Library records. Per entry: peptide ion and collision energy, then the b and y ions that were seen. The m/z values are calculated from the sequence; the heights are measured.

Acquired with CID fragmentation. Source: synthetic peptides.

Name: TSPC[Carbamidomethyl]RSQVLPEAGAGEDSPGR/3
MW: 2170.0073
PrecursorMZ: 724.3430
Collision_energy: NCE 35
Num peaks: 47
232.140 1 y2
266.130 1 y5++
286.140 1 b3
329.193 7 y3
345.155 1 b6++
359.162 1 y7++
409.185 1 b7++
416.225 13 y4
423.191 1 y9++
446.170 1 b4
458.710 13 y10++
458.719 13 b8++
515.261 26 b9++
523.231 1 y11++
531.252 12 y5
563.787 3 b10++
571.757 100 y12++
602.271 2 b5
628.299 24 y13++
628.309 24 b11++
660.295 11 y6
663.827 23 b12++
677.833 5 y14++
689.304 1 b6
692.338 19 b13++
717.316 37 y7
756.367 14 b15++
785.379 1 y16++
788.353 11 y8
817.362 2 b7
820.888 15 b16++
845.375 35 y9
863.429 1 y17++
878.402 12 b17++
916.412 25 y10
916.431 25 b8
921.918 20 b18++
943.445 1 y18++
998.955 1 b20++
1029.515 57 b9
1045.454 4 y11
1126.567 1 b10
1142.507 56 y12
1255.591 3 y13
1255.610 3 b11
1326.647 1 b12
1354.660 1 y14

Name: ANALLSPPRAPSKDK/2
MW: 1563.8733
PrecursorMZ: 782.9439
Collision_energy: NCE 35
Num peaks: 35
257.124 9 b3
262.140 3 y2
370.208 8 b4
390.235 1 y3
401.233 1 y7++
449.759 1 y8++
477.267 1 y4
483.293 9 b5
498.285 5 y9++
541.801 10 y10++
570.325 8 b6
574.320 10 y5
588.330 2 b12++
598.343 11 y11++
645.357 5 y6
652.378 2 b13++
654.885 16 y12++
667.377 1 b7
690.404 16 y13++
709.891 44 b14++
747.425 10 y14++
764.430 14 b8
801.458 3 y7
898.510 8 y8
920.531 7 b9
991.568 9 b10
995.563 100 y9
1082.595 72 y10
1088.621 1 b11
1175.653 2 b12
1195.679 23 y11
1303.748 6 b13
1308.763 3 y12
1379.801 1 y13
1418.775 4 b14

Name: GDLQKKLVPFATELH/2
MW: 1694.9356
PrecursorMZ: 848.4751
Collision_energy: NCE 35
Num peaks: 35
269.161 3 y2
286.140 2 b3
392.240 1 b7++
398.203 3 y3
407.708 1 y7++
414.198 4 b4
457.243 1 y8++
499.251 6 y4
542.293 3 b5
570.288 5 y5
577.832 1 y10++
599.353 1 b11++
649.877 2 b12++
670.388 10 b6
705.909 5 y12++
714.398 16 b13++
717.357 6 y6
762.451 46 y13++
770.940 29 b14++
783.472 19 b7
814.409 100 y7
819.964 8 y14++
882.541 77 b8
913.478 23 y8
979.594 2 b9
1026.562 22 y9
1126.662 4 b10
1154.657 25 y10
1197.699 8 b11
1282.752 6 y11
1298.747 3 b12
1410.810 2 y12
1427.789 10 b13
1523.894 3 y13
1540.873 24 b14

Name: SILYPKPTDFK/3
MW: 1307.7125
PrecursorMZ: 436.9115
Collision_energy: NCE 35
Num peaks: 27
147.113 3 y1
147.594 3 y2++
201.123 89 b2
205.108 1 y3++
294.181 81 y2
304.158 5 y5++
314.207 34 b3
351.713 4 b6++
368.205 3 y6++
400.239 2 b7++
409.208 100 y3
416.732 76 y7++
450.763 1 b8++
477.271 17 b4
498.263 97 y8++
508.277 30 b9++
510.256 1 y4
574.324 1 b5
581.811 1 b10++
607.309 10 y5
611.348 10 y10++
702.419 19 b6
735.404 1 y6
799.471 1 b7
832.456 11 y7
900.519 1 b8
1015.546 1 b9

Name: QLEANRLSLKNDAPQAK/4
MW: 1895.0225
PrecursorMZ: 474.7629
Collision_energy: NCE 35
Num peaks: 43
147.113 2 y1
218.150 3 y2
222.134 9 y4++
242.150 4 b2
257.653 1 y5++
291.159 1 y8+++
315.166 2 y6++
346.208 4 y3
357.865 1 y10+++
371.193 1 b3
372.188 12 y7++
385.228 2 b10+++
395.559 1 y11+++
413.233 1 b7++
423.242 2 b11+++
436.235 2 y8++
442.230 2 b4
443.261 100 y4
456.749 21 b8++
461.584 11 b12+++
485.607 20 y13+++
492.777 6 y9++
509.286 75 y14+++
513.291 11 b9++
514.298 38 y5
536.293 14 y10++
552.301 79 y15+++
556.273 2 b5
560.301 3 b15+++
577.338 2 b10++
583.980 18 b16+++
589.995 7 y16+++
592.835 10 y11++
629.325 18 y6
634.359 5 b11++
712.374 2 b6
727.392 1 b13++
743.368 8 y7
775.918 1 b14++
871.463 1 y8
912.490 2 b8
984.547 1 y9
1025.574 1 b9

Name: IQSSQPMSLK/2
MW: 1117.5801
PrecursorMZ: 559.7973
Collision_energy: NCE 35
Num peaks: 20
242.150 25 b2
260.197 2 y2
288.165 1 y5++
329.182 5 b3
347.229 3 y3
352.194 1 y6++
416.214 2 b4
439.226 1 y8++
478.269 1 y4
503.255 10 y9++
544.273 7 b5
575.322 18 y5
641.325 1 b6
703.381 4 y6
772.366 2 b7
790.413 11 y7
859.398 5 b8
877.445 100 y8
972.482 3 b9
1005.503 1 y9

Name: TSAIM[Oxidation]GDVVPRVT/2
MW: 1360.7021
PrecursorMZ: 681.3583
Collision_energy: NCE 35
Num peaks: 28
219.134 1 y2
260.124 1 b3
373.208 2 b4
375.235 2 y3
393.229 1 y7++
472.288 100 y4
495.258 1 y9++
520.244 3 b5
551.800 4 y10++
571.356 21 y5
572.295 10 b11++
577.265 1 b6
587.318 6 y11++
621.829 21 b12++
630.834 1 y12++
670.425 5 y6
692.292 2 b7
785.452 3 y7
791.360 12 b8
842.473 15 y8
890.429 52 b9
987.482 2 b10
989.508 15 y9
1102.593 2 y10
1143.583 1 b11
1173.630 1 y11
1242.651 1 b12
1260.662 1 y12

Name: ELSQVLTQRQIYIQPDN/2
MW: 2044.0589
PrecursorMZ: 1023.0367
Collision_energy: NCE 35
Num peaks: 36
330.166 1 b3
345.140 38 y3
458.225 1 b4
473.199 36 y4
528.296 1 b9++
557.293 2 b5
586.283 8 y5
592.325 1 b10++
637.828 1 y10++
648.867 3 b11++
670.377 4 b6
688.352 1 y11++
730.399 7 b12++
749.346 27 y6
771.425 2 b7
786.941 10 b13++
794.428 5 y13++
850.970 25 b14++
858.457 8 y14++
862.430 6 y7
899.483 8 b8
899.497 8 b15++
958.515 5 y16++
990.489 18 y8
1055.584 6 b9
1146.590 7 y9
1183.643 6 b10
1274.649 4 y10
1296.727 66 b11
1375.696 7 y11
1459.790 24 b12
1488.781 3 y12
1572.874 100 b13
1587.849 1 y13
1700.933 73 b14
1715.907 1 y14